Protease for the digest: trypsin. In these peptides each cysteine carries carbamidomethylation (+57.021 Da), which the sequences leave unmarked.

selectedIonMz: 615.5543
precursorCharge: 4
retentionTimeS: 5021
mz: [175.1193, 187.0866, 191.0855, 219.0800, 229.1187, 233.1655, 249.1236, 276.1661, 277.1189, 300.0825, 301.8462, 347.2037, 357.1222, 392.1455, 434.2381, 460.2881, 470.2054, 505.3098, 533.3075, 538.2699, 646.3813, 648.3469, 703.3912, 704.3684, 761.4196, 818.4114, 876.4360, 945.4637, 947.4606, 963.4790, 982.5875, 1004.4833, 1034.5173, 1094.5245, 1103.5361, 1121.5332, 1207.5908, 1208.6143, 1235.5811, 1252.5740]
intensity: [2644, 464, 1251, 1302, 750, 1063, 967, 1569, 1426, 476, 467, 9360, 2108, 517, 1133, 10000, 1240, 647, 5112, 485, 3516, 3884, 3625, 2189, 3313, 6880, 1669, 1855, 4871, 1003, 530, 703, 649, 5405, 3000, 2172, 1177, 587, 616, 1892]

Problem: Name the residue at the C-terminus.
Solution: Arginine, i.e. R.

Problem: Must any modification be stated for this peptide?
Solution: None to report.

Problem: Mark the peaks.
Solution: y1 = 175.1193; y2 = 276.1661; y3 = 347.2037; y4 = 460.2881; y6 = 703.3912; y7 = 818.4114; y8 = 947.4606; y9 = 1094.5245; y10 = 1207.5908; b4 = 434.2381; b5 = 533.3075; b6 = 646.3813; b7 = 761.4196; b8 = 876.4360; b9 = 963.4790; b10 = 1034.5173; b11 = 1121.5332; b12 = 1252.5740; y18-18^2+ = 1004.4833; b9-18 = 945.4637; b11-18 = 1103.5361; b12-17 = 1235.5811; a5 = 505.3098; internal SM-28 = 191.0855; internal SM = 219.0800; internal LD = 229.1187; internal FE-28 = 249.1236; internal FE = 277.1189; internal FED = 392.1455

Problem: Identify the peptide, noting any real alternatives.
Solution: KAYAVLDDSASMLFEDGWIATR
Estimated confidence: almost certain, 99%

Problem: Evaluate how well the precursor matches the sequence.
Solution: The theoretical value, m/z 615.5532, yields a relative error of +1.7 ppm.

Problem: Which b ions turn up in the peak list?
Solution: b4, b5, b6, b7, b8, b9, b10, b11 and b12.